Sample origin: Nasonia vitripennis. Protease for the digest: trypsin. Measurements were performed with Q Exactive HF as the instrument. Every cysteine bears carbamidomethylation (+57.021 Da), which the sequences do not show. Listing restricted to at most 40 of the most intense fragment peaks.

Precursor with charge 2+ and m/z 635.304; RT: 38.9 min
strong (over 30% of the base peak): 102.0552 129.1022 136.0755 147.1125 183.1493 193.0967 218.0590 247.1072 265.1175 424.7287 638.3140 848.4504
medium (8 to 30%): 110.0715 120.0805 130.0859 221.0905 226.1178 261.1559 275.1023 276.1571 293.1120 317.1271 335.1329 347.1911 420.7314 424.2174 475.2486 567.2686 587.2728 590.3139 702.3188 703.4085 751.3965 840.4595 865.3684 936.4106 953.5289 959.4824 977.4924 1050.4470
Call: EYEPIYQAEK (0.99)
Modifications: none
Elemental formula: C58H84N12O20
Calculated mass: 1268.5925 Da
Explained intensity: 53%
Backbone bonds with an ion: 8 of 9
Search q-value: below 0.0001
Protein's organism: Nasonia vitripennis
Observed mass: 1268.593 Da
Annotation: 147.1125 y1, 276.1571 y2, 347.1911 y3, 475.2486 y4, 638.3140 y5, 751.3965 y6, 848.4504 y7, 424.7287 y7 2+, 977.4924 y8, 293.1120 b2, 129.1022 y1-H2O, 130.0859 y1-NH3, 959.4824 y8-H2O, 275.1023 b2-H2O, 102.0552 a1, 265.1175 a2, 136.0755 immonium Y
Probably mixed in: GYNAYDYYNK/2 at m/z 635.77, with 221.0905 b2, 261.1559 y2, 335.1329 b3, 424.2174 y3, 865.3684 y6, 936.4106 y7, 1050.4470 y8